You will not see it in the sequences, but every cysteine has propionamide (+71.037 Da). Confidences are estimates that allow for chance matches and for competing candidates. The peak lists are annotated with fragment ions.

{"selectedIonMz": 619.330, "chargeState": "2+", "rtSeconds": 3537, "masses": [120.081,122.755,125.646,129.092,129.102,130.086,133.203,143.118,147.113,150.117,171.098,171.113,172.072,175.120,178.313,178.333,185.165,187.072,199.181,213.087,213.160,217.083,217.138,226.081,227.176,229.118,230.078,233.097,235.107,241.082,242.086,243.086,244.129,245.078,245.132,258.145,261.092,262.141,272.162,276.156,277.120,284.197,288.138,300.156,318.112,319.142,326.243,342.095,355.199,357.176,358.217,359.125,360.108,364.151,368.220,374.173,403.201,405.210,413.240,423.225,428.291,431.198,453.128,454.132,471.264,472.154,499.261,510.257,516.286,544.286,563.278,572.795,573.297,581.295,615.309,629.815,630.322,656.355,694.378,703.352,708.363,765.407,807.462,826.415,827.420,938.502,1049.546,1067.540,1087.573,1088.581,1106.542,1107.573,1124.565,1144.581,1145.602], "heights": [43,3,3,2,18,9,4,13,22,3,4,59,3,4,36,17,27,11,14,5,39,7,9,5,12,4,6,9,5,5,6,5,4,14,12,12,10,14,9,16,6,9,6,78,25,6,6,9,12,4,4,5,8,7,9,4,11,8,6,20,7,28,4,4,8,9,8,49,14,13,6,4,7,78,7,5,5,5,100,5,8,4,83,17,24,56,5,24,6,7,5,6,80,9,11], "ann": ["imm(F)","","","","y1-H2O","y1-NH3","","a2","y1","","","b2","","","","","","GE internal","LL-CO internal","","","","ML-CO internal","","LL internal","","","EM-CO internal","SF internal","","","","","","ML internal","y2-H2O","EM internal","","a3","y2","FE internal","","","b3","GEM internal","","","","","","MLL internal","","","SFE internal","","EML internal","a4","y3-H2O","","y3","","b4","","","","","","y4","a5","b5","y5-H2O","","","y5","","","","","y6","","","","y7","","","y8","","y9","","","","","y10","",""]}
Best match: LGEMLLASFEK
Reliability: very strong, 99%
Lower-ranked matches: none
Modifications: none
Chemical formula: C56H92N12O17S
Peptide ends: one end was not made by the enzyme
Order not fixed by the main ion series: none

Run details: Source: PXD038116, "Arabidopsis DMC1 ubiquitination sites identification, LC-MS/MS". In vitro ubiquitinated recombinant DMC1 reduced with DTT, alkylated with acrylamide, FASP trypsin digestion; nanoLC (EASY-nLC 1200, C18) on Orbitrap Fusion Lumos, data-dependent HCD MS/MS. Protein digestion was performed with trypsin. The mass spectrometer used for acquisition was Orbitrap Fusion Lumos.